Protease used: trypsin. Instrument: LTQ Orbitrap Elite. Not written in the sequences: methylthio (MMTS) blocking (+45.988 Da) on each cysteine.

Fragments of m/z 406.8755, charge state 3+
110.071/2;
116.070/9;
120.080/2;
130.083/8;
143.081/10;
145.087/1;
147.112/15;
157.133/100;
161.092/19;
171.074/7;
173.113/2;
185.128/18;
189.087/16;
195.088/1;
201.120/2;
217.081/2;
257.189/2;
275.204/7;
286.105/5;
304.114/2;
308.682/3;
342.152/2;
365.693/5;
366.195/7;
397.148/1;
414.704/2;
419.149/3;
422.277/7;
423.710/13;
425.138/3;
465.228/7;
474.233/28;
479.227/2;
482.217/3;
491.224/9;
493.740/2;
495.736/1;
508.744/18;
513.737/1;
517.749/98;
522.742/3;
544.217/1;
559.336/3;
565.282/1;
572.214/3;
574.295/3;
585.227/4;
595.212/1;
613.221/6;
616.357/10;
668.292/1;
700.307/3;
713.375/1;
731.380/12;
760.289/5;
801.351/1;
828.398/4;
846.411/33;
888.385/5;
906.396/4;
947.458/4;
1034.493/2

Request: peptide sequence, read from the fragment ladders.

The uncharged mass of the precursor at m/z 406.8755 (3+) is 1217.605 Da.

For the y series, read from the C-terminus and start from water plus a proton (19.018):
y1 147.112: +128.094 = K
y3 422.277: +275.165 = a gap (could be F + K, in either order)
y4 559.336: +137.059 = H
y5 616.357: +57.021 = G
y6 731.380: +115.023 = D
y7 846.411: +115.031 = D
y8 947.458: +101.047 = T
y9 1034.493: +87.035 = S
End of the y ladder to MH+: 184.12 = a gap (could be A + L/I, in either order)

Together the steps give (184.12 Da)STDDGH(275.165 Da)K, with each open stretch written as its mass.

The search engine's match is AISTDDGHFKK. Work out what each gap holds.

184.12 Da is AI, whose residues add up to 184.121.
275.165 Da is FK, whose residues add up to 275.163.
The peptide's calculated mass is 1217.604 Da.

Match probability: 99%
Marked peaks: 110.07 [Imm-H], 120.08 [Imm-F], 147.11 [y1], 157.13 [a2], 161.09 [int. ST-CO], 185.13 [b2], 189.09 [int. ST], 195.09 [int. GH], 217.08 [int. TD], 286.11 [int. STD-H2O], 304.11 [int. STD], 308.68 [y5^2], 366.20 [y6^2], 414.70 [y7-H2O^2], 422.28 [y3], 423.71 [y7^2], 465.23 [y8-H2O^2], 474.23 [y8^2], 508.74 [y9-H2O^2], 517.75 [y9^2], 559.34 [y4], 565.28 [y10-H2O^2], 574.30 [y10^2], 616.36 [y5], 713.38 [y6-H2O], 731.38 [y6], 828.40 [y7-H2O], 846.41 [y7], 947.46 [y8], 1034.49 [y9]